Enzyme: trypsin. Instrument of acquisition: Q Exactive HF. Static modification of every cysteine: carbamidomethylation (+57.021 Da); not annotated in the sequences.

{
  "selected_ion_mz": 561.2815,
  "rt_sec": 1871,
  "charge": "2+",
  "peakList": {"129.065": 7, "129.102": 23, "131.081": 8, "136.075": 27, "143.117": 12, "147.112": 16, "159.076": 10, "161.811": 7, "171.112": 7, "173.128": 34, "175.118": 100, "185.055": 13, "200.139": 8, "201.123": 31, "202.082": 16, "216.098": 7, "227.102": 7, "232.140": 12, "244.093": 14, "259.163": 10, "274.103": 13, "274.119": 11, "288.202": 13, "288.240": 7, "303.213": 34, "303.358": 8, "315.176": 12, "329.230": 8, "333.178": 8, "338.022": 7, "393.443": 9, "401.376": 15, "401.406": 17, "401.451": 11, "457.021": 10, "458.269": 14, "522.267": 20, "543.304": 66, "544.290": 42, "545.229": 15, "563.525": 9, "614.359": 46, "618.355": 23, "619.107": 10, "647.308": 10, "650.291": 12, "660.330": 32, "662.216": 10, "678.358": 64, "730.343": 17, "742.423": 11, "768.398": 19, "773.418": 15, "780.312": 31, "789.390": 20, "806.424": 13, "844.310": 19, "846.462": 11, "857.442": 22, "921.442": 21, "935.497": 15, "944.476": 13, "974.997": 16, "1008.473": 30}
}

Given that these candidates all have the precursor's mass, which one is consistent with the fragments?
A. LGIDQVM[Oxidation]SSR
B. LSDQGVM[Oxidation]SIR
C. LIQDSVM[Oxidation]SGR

LSDQGVM[Oxidation]SIR (B).

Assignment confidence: 0.99
Peak annotations:
173.128,a2+
175.118,y1+
201.123,b2+
288.202,y2+
458.269,y4-CH4SO+
522.267,y4+
614.359,y6-CH4SO+
678.358,y6+
742.423,y7-CH4SO+
789.390,y7-NH3+
806.424,y7+
857.442,y8-CH4SO+
921.442,y8+
944.476,y9-CH4SO+
1008.473,y9+